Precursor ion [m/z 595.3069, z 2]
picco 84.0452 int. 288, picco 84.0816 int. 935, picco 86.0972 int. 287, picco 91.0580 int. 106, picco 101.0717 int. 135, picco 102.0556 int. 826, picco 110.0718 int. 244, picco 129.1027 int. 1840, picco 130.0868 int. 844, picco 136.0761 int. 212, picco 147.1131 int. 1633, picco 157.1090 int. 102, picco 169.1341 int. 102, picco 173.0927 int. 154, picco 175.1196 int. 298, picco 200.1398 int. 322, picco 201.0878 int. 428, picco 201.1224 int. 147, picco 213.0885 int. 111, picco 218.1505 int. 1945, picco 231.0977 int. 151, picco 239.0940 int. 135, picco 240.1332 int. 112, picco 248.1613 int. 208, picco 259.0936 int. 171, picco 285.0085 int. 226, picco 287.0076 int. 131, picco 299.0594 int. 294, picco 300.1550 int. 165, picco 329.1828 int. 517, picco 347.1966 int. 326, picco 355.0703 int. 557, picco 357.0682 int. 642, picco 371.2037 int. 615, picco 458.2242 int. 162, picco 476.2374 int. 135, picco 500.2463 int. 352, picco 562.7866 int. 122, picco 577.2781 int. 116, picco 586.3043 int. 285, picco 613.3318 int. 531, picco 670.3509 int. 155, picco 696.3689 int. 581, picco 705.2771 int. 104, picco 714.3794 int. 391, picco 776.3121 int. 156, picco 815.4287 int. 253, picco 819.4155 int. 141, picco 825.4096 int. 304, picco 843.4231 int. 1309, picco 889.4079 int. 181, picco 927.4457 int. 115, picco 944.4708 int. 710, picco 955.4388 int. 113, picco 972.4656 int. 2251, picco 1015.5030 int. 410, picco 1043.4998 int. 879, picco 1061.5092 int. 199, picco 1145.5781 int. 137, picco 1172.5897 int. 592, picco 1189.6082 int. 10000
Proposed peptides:
* RVDELTEEAK, 99%
PTMs: none
Formula: C49H84N14O20
Calculated mass: 1188.5986 Da
Precursor error: +0.5 ppm
Explained intensity: 82%
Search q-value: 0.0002
Organism: Sordaria macrospora
Precursor neutral mass: 1188.599 Da
Stretches of unproven order: R1-D3
Ions assigned: immonium E-18 at 84.0452, immonium K-17 at 84.0816, immonium L/I at 86.0972, immonium E at 102.0556, y1-18 at 129.1027, y1-17 at 130.0868, y1 at 147.1131, y2-18 at 200.1398, y2-17 at 201.1224, y2 at 218.1505, y3-18 at 329.1828, y3 at 347.1966, b3 at 371.2037, y4-18 at 458.2242, y4 at 476.2374, b4 at 500.2463, y5 at 577.2781, prec-18(2+) at 586.3043, b5 at 613.3318, b6-18 at 696.3689, b6 at 714.3794, a7 at 815.4287, y7 at 819.4155, b7-18 at 825.4096, b7 at 843.4231, a8 at 944.4708, b8-17 at 955.4388, b8 at 972.4656, y9-18 at 1015.5030, b9 at 1043.4998, prec at 1189.6082

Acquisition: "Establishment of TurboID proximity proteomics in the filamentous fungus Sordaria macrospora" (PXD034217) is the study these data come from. Organism of origin: Sordaria macrospora. Sample details: material: mycelium; medium: Sordaria Westergaard's medium with 50 nM biotin and 40 mg/L arginine; time: 4 days growth; treatment: biotin boost 10 µM, 30 min; extract: biotin affinity purification (Strep-Tactin). Digested with trypsin. The mass spectrometer was Q Exactive HF. Where isotope peaks gave a fragment's charge, it was converted to its singly charged m/z.